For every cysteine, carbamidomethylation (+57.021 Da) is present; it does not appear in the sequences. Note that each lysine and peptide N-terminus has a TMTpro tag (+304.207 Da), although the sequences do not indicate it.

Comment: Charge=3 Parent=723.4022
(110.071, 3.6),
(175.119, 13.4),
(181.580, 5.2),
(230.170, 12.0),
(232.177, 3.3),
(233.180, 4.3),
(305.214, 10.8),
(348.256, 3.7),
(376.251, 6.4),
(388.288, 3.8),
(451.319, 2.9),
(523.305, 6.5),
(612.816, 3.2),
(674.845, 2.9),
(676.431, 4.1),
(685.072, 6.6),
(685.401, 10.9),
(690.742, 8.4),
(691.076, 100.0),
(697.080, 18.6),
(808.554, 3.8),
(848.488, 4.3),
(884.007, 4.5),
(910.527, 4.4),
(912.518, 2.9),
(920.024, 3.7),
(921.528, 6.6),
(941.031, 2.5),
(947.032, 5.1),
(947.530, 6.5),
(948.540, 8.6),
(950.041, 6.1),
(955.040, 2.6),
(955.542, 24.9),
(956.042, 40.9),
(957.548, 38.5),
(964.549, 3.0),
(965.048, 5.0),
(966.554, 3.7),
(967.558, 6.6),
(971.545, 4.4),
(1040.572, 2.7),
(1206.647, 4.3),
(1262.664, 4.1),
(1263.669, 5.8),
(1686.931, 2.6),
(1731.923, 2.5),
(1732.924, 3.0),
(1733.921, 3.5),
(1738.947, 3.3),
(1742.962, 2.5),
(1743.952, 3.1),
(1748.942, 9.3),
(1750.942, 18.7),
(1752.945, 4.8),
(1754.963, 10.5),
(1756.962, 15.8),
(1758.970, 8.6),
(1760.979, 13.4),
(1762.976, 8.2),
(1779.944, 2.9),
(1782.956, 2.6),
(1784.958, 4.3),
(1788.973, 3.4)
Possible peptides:
1. AKGPS[Phospho]ESSKER: 0.85
Mods: phosphorylation on S5 | Elemental formula: C71[13C]21H158N19[15N]6O31P | Error: +1.3 ppm | Explained intensity: 12% | Bonds covered: 4 of 10 | Protein match: D-aminoacyl-tRNA deacylase 1 (DTD1, Q8TEA8)
Peak assignments: 175.119: y1, 305.214: cleaved tag, 348.256: a1, 376.251: b1, 690.742: p-H3PO4+++, 808.554: b2, 910.527: y5, 948.540: b10-H3PO4++, 1262.664: y9-H3PO4, 1263.669: y9-H3PO4 isotope

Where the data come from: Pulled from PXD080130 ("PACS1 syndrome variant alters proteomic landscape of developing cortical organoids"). Origin (species): Homo sapiens. The sample: material: cortical organoids. Protease for the digest: trypsin. MS2 spectra: HCD, acquired on Orbitrap Fusion Lumos.